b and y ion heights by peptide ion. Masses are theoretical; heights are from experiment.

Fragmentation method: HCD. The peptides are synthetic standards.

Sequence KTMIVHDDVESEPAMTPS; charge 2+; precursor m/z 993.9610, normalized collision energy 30
[
203.103   100 y2,
304.150   32 y3,
474.274   4 b4,
520.266   3 b9++,
573.343   8 b5,
584.787   5 b10++,
603.281   16 y6,
628.303   5 b11++,
692.824   19 b12++,
710.402   10 b6,
732.323   5 y7,
741.351   21 b13++,
776.869   36 b14++,
825.429   7 b7,
842.389   13 b15++,
892.913   19 b16++,
940.456   8 b8,
941.440   2 b17++,
1039.524   9 b9,
1168.567   13 b10,
1255.599   5 b11,
1384.641   25 b12,
1552.731   1 b14
]

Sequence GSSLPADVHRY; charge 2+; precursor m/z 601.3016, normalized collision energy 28
[
145.061   1 b2,
232.093   7 b3,
338.182   3 y2,
345.177   4 b4,
429.217   54 y7++,
475.241   5 y3,
485.759   7 y8++,
510.765   1 b10++,
529.275   2 y9++,
574.310   7 y4,
689.337   6 y5,
760.374   7 y6,
857.426   100 y7,
970.510   2 y8,
1057.542   1 y9
]

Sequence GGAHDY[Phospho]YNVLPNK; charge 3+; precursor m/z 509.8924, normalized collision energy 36
[
147.113   20 y1,
261.156   29 y2,
358.208   100 y3,
422.637   1 b7++,
438.173   18 b5,
471.293   29 y4,
479.658   2 b8++,
529.192   3 b9++,
570.361   5 y5,
681.203   48 b6,
684.404   4 y6,
844.266   24 b7,
958.309   30 b8,
1057.377   6 b9
]

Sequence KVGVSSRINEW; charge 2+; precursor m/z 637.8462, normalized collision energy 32
[
205.097   3 y1,
228.171   7 b2,
285.192   2 b3,
384.261   2 b4,
471.293   2 b5,
535.801   6 b10++,
714.426   2 b7,
804.400   5 y6,
891.432   29 y7,
941.553   3 b9,
990.500   6 y8,
1047.522   100 y9,
1070.595   3 b10,
1146.590   46 y10
]